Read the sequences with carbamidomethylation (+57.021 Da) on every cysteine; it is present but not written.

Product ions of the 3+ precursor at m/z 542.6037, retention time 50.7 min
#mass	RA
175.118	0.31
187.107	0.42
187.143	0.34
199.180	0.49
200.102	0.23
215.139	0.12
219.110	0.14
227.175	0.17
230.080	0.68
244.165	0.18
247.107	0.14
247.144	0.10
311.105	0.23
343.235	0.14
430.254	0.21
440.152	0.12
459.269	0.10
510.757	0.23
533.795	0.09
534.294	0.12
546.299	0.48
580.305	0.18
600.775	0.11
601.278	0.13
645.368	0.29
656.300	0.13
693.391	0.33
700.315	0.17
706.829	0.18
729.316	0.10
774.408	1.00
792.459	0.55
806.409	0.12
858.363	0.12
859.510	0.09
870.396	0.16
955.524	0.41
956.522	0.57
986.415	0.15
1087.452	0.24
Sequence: LLAQLTQECQEHR
Confidence: very strong
PTMs: only the fixed ones; Elemental formula: C67H112N22O23S; Error: -6.1 ppm; Share of listed intensity explained: 21%; Backbone bonds with an ion: 7 of 12; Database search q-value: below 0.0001
Explained peaks: y1 = 175.118 | a2 = 199.180 | b2 = 227.175 | y9^2 = 600.775 | y9^2 isotope = 601.278 | y10-17^2 = 656.300 | y11^2 = 700.315 | y5 = 729.316 | y6 = 858.363 | y7 = 986.415 | y8 = 1087.452

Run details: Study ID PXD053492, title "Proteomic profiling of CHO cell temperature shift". The origin of the sample is Cricetulus griseus. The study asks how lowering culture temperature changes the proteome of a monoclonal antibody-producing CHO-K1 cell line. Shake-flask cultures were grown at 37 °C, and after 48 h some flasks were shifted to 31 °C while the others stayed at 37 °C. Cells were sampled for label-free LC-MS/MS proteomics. Digestion of the proteins employed trypsin. The spectra come from Orbitrap Eclipse, and fragmentation was by HCD.